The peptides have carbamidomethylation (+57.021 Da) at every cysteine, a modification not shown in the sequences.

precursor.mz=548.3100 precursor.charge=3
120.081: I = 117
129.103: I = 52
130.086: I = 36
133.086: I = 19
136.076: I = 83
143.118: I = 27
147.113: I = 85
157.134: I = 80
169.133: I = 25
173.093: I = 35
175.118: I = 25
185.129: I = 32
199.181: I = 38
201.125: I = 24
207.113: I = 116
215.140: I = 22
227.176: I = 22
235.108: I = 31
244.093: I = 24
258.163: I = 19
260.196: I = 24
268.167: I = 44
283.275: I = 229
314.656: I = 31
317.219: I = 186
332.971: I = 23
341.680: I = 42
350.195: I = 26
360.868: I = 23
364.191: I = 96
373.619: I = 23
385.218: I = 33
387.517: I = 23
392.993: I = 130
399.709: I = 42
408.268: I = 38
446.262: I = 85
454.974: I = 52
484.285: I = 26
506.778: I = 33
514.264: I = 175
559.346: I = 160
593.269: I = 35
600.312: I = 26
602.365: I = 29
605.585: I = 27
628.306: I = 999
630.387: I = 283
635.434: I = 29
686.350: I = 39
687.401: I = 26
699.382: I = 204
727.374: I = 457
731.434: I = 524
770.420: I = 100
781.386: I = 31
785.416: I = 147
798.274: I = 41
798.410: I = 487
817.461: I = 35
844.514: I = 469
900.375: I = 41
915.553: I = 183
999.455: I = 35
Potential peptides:
- REVENVAITALEGLK isolated at M+1 (probable, 90%)
Mods: none; Elemental formula: C71H124N20O24; Calculated monoisotopic mass: 1640.9097 Da; Protein: Creatine kinase S-type, mitochondrial (CKMT2, P17540); Protein positions: 186-200; Organism: Homo sapiens
Peak assignments: 129.10 y1-H2O, 130.09 y1-NH3, 147.11 y1, 157.13 int(AI-CO), 173.09 int(TA), 185.13 int(AI), 215.14 int(IT), 244.09 int(EN), 260.20 y2, 314.66 b5^2+, 317.22 y3, 364.19 b6^2+, 385.22 b3, 399.71 b7^2+, 446.26 y4, 506.78 b9^2+, 514.26 b4, 559.35 y5, 600.31 a5, 628.31 b5, 630.39 y6, 699.38 a6, 727.37 b6, 731.43 y7, 770.42 a7, 781.39 b7-NH3, 798.41 b7, 844.51 y8, 915.55 y9

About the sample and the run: The analysed material came from Homo sapiens. Cleaved with trypsin. Peptide fragmentation: HCD.